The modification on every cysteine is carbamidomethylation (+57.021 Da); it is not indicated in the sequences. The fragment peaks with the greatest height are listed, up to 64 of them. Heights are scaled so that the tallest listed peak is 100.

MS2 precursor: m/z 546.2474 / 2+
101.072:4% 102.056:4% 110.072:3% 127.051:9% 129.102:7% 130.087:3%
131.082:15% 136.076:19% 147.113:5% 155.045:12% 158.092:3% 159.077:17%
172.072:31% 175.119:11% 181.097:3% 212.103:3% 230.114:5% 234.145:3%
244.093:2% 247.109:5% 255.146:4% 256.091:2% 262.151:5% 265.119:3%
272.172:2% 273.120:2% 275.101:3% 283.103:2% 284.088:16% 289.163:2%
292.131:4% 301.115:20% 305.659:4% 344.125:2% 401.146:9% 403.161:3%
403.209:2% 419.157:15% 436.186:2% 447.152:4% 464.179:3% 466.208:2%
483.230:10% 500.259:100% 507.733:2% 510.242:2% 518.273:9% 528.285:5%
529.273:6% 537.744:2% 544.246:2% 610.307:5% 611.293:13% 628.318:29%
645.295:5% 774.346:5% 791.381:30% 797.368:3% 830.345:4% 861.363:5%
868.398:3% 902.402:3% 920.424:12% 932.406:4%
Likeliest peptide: GNEYQPNNR
ID confidence: 99%
Mods: none
Formula: C44H66N16O17
Matched intensity: 64%
Bond coverage: 7 of 8
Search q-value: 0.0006
Taxon: Gallus gallus
Stretches of unproven order: G1-N2
Fragment ions:
ion	m/z
y1	175.12
y2	289.16
y3	403.21
y4	500.26
y5	628.32
y6	791.38
y7	920.42
b2	172.07
b3	301.12
b4	464.18
y1-17	158.09
y4-17	483.23
y5-17	611.29
b2-17	155.05
b3-18	283.10
b3-17	284.09
b4-17	447.15
a3	273.12
a4	436.19
int. PN	212.10
int. NE	244.09
int. YQ	292.13
Q immonium	101.07
E immonium	102.06
Y immonium	136.08

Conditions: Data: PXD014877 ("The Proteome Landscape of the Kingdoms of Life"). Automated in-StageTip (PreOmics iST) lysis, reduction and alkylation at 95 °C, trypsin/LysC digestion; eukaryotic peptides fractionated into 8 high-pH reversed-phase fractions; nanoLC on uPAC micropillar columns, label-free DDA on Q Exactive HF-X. The protein sample was treated with trypsin for digestion. Fragmentation = HCD.